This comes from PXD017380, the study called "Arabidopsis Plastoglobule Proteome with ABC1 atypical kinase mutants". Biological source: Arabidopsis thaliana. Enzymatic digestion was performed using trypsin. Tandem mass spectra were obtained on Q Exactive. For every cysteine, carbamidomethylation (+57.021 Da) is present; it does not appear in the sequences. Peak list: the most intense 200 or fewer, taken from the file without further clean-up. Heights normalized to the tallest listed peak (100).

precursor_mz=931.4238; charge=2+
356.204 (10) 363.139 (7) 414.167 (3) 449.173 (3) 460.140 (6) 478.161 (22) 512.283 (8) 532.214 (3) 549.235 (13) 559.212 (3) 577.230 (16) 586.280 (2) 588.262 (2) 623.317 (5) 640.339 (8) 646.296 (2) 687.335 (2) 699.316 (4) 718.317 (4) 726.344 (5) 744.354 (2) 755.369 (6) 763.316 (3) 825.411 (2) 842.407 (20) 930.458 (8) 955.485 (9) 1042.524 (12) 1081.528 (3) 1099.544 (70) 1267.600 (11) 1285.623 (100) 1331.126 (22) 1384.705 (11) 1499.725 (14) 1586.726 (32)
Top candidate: M[Oxidation]QSDVWGSISDQGVVTH
Estimated confidence: confident
Alternatives: nothing close
Explained intensity: 84%
Cleavages seen: 11 of 16
Neutral mass: 1860.833 Da
Matched peaks: 363.139 = b3; 414.167 = b4-CH4SO; 478.161 = b4; 512.283 = y5; 549.235 = a5; 559.212 = b5-H2O; 577.230 = b5; 623.317 = y6-NH3; 640.339 = y6; 699.316 = b6-CH4SO; 755.369 = y7; 763.316 = b6; 842.407 = y8; 955.485 = y9; 1042.524 = y10; 1081.528 = y11-H2O; 1099.544 = y11; 1267.600 = y12-H2O; 1285.623 = y12; 1384.705 = y13; 1499.725 = y14; 1586.726 = y15